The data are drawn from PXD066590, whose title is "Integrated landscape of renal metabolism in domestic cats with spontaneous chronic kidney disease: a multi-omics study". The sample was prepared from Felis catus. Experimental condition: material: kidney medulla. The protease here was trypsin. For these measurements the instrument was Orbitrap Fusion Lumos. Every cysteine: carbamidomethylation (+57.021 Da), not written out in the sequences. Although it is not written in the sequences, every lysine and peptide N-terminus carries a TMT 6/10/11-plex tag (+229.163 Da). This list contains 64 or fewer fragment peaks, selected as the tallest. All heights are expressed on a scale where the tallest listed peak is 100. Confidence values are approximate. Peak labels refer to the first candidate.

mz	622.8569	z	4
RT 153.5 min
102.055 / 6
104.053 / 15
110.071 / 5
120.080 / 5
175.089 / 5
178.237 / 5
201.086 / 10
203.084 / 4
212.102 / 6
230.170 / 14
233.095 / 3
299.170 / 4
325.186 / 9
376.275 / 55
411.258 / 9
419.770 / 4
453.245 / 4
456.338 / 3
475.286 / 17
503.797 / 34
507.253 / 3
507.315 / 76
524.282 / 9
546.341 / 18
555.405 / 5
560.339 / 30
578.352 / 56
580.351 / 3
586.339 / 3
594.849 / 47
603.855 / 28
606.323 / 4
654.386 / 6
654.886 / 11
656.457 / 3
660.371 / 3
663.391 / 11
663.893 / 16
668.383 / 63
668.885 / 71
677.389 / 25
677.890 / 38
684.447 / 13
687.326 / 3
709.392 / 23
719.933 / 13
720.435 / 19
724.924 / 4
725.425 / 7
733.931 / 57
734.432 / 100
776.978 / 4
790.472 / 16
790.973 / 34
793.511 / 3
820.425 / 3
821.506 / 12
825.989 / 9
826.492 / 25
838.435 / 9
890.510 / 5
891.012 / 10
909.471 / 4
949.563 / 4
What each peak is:
ion	m/z
y1	376.275
y2	507.315
y3	578.352
y4	709.392
y5	838.435
y6	909.471
b2	456.338
b3	555.405
b4	684.447
b5	821.506
b5(2+)	411.258
b6	949.563
b6(2+)	475.286
b7(2+)	503.797
b8(2+)	560.339
b9(2+)	603.855
b10(2+)	677.389
b11(2+)	733.931
b12(2+)	790.472
b13(2+)	825.989
b14(2+)	890.510
y5-H2O	820.425
b9-H2O(2+)	594.849
b10-H2O(2+)	668.383
b11-H2O(2+)	724.924
a4	656.457
a5	793.511
internal-MA-CO	175.089
internal-AE	201.086
internal-MA	203.084
internal-QGI	299.170
Imm-E	102.055
Imm-M	104.053
Imm-H	110.071
Imm-F	120.080
whole tag	230.170
b10-H2O(2+) 13C	668.885
b10(2+) 13C	677.890
b11(2+) 13C	734.432
b14(2+) 13C	891.012
Top hit: LLVEHQGISFLLAEMAMK
Probability correct: 99%
Formula: C108[13C]8H192N24[15N]2O29S2 | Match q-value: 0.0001 | Protein's organism: Felis catus | Neutral mass: 2487.398 Da